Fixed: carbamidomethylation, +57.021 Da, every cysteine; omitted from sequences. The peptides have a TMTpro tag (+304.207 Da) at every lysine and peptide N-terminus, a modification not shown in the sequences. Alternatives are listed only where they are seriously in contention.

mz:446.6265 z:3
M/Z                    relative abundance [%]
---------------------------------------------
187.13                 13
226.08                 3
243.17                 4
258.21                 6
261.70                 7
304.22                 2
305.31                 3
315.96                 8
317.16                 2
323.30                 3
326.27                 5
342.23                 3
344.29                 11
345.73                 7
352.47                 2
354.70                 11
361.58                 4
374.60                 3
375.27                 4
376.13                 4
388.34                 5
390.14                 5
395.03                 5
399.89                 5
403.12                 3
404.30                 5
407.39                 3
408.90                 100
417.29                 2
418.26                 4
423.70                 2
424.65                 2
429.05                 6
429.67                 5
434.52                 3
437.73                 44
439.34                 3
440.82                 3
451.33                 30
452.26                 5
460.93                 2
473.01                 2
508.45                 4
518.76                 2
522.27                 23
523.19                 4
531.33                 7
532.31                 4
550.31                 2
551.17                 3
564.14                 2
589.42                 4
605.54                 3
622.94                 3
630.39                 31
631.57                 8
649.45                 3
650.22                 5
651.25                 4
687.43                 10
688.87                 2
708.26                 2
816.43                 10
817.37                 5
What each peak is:
* 451.33 = y1 +K
* 522.27 = y2 +A
* 354.70 = y4++ +GE
* 404.30 = y5++ +V
* 418.26 = b1 +I
* 531.33 = b2 +L
* 630.39 = b3 +V
* 315.96 = b3++
* 687.43 = b4 +G
* 344.29 = b4++
* 816.43 = b5 +E
* 408.90 = b5++
* 452.26 = y1 isotope
* 523.19 = y2 isotope
* 631.57 = b3 isotope
* 817.37 = b5 isotope
Peptide call: ILVGEAK
Confidence: near certain
Modifications: only the fixed ones | Calculated monoisotopic mass: 1336.8575 Da | From protein: Methylmalonate-semialdehyde/malonate-semialdehyde dehydrogenase [acylating], mitochondrial (Aldh6a1, Q9EQ20) | Species: Mus musculus | Observed mass: 1336.858 Da | Termini: one end was not made by the enzyme | Order taken from the database: none

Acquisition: The origin of the sample is Mus musculus. The sample: material: liver; mixed channels: liver from 8 mouse strains (129S1/SvImJ, A/J, C57BL/6J, CAST/EiJ, NOD/ShiLtJ, NZO/HlLtJ, PWK/PhJ, WSB/EiJ). The proteins underwent trypsin digestion. Acquired on Orbitrap Eclipse with CID. Fragment tolerance: 0.5 m/z.